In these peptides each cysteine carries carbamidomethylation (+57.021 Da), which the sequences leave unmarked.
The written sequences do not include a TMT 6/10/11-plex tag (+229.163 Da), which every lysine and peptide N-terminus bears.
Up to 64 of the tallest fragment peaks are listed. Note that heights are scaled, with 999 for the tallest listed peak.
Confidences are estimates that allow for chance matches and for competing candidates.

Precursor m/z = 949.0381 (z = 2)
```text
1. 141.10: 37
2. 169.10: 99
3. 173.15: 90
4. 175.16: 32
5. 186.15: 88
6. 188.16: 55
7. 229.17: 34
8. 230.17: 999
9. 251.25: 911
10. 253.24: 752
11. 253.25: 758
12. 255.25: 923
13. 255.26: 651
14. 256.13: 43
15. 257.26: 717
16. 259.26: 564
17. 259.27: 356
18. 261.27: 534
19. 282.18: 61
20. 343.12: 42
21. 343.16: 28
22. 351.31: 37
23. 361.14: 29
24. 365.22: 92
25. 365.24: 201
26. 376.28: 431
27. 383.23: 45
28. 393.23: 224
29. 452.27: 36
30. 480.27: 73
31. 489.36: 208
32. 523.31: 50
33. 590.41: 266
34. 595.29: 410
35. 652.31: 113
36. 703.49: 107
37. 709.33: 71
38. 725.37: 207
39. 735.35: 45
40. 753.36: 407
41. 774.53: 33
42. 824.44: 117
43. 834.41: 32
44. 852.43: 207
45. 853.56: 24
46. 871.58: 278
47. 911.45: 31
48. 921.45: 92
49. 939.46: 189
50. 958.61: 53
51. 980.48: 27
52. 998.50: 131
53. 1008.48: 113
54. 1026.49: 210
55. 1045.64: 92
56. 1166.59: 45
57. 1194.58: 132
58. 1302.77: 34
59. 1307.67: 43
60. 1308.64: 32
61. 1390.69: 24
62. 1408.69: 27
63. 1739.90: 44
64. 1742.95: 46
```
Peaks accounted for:
ion	m/z
tag ion	230.17
SPA internal	256.13
PAL internal	282.18
SSPA internal	343.16
SDGT internal	361.14
a1	365.24
y1	376.28
PALT internal	383.23
b1	393.23
a2	452.27
b2	480.27
y2	489.36
y3	590.41
b3	595.29
b4	652.31
y4	703.49
a5	725.37
b5-18	735.35
b5	753.36
y5	774.53
a6	824.44
b6-18	834.41
b6	852.43
y6-18	853.56
y6	871.58
b7-18	921.45
b7	939.46
y7	958.61
a8	998.50
b8-18	1008.48
b8	1026.49
y8	1045.64
a10	1166.59
b10	1194.58
b11	1307.67
Peptide matches:
1) YSDGTVSSPALTIK (confidence 99%)
Precursor mass error: +0.3 ppm
Share of listed intensity explained: 44%
Cleavages seen: 13 of 13
Order taken from the database: none

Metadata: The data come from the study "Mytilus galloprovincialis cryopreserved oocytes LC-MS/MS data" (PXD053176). Sample from Mytilus galloprovincialis. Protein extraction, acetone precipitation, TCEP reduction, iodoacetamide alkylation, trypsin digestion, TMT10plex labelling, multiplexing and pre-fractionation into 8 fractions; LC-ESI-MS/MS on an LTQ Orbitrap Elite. Peptides were produced with trypsin as the protease. The peptides were measured on LTQ Orbitrap Elite.